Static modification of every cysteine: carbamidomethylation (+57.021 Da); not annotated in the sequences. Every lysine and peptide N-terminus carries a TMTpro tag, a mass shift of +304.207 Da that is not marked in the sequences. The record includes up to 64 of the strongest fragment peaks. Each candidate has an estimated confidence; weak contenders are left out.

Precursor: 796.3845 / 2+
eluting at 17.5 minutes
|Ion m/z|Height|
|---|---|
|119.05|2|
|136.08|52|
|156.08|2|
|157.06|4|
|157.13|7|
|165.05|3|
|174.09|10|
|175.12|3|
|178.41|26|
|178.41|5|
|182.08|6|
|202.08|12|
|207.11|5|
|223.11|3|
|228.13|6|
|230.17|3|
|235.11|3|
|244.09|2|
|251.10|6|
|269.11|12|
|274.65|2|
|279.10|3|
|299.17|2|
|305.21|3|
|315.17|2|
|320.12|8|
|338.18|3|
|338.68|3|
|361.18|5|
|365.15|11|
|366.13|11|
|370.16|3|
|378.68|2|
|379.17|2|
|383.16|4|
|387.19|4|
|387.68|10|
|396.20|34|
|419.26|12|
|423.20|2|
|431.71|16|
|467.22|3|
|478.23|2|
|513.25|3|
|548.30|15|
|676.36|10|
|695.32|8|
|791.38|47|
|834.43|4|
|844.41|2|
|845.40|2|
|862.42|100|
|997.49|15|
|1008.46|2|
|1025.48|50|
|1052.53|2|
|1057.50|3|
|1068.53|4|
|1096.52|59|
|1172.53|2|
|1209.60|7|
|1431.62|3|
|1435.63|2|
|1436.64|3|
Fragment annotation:
182.08,y1+ +Y
269.11,y2+ +S
383.16,y3+ +N
419.26,b1+ +N
548.30,b2+ +E
676.36,b3+ +Q
791.38,b4+ +D
862.42,b5+ +A
1025.48,b6+ +Y
1096.52,b7+ +A
1209.60,b8+ +I
251.10,y2-H2O+
365.15,y3-H2O+
366.13,y3-NH3+
478.23,y4-H2O+
844.41,b5-H2O+
845.40,b5-NH3+
1008.46,b6-NH3+
834.43,a5+
997.49,a6+
1068.53,a7+
174.09,internal NS-CO
202.08,internal NS
207.11,internal AY-CO
228.13,internal IN
235.11,internal AY
244.09,internal QD
299.17,internal AIN
315.17,internal INS
136.08,immonium Y
305.21,tag ion
What it could be:
  NEQDAYAINSY, probability 0.99
Chemical formula: C63[13C]7H103N15[15N]2O25
Monoisotopic mass: 1590.7487 Da
Share of listed intensity explained: 72%
Bonds covered: 10 of 10
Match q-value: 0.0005
Protein: Acetyl-CoA acetyltransferase, mitochondrial (ACAT1, P24752)
Protein positions: 209-219
Taxon: Homo sapiens
Neutral mass: 1590.754 Da
Peptide ends: one end was not made by the enzyme

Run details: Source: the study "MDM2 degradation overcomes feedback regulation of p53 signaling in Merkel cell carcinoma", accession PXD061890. The material is from Homo sapiens. The digestion used trypsin. These are HCD spectra acquired on Orbitrap Fusion Lumos.